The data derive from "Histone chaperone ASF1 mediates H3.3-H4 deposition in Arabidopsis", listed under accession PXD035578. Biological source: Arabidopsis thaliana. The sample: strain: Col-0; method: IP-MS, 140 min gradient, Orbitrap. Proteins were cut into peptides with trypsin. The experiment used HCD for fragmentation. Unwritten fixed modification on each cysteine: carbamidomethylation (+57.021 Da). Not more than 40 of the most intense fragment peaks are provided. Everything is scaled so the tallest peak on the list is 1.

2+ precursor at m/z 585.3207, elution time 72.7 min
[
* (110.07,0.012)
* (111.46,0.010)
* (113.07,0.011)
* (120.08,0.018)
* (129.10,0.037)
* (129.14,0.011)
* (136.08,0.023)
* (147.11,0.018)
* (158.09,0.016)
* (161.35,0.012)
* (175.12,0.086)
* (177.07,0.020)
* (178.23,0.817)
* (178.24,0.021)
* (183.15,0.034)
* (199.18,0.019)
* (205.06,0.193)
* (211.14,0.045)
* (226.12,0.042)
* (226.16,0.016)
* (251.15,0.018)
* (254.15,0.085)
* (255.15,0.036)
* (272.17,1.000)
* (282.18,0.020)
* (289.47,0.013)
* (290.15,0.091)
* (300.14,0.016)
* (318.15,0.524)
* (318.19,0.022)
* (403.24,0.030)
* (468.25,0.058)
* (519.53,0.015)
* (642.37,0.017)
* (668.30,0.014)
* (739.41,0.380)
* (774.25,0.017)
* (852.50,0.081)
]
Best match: M(+15.99)GLIPIAADPR 0.99
Calculated mass: 1168.6274 Da
Intensity explained: 69%
Bonds covered: 6 of 10
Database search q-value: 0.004
Observed mass: 1168.627 Da
Interpreted peaks:
m/z 272.17: y2
m/z 318.15: b3
m/z 739.41: y7
m/z 205.06: b2
m/z 290.15: a3
m/z 175.12: y1
m/z 254.15: b3-CH4SO
m/z 852.50: y8
m/z 468.25: internal PIAAD
m/z 211.14: internal IP
m/z 255.15: y2-NH3
m/z 183.15: internal IP-CO
m/z 177.07: a2
m/z 282.18: internal PIA
m/z 642.37: y6
m/z 300.14: b3-H2O
m/z 158.09: y1-NH3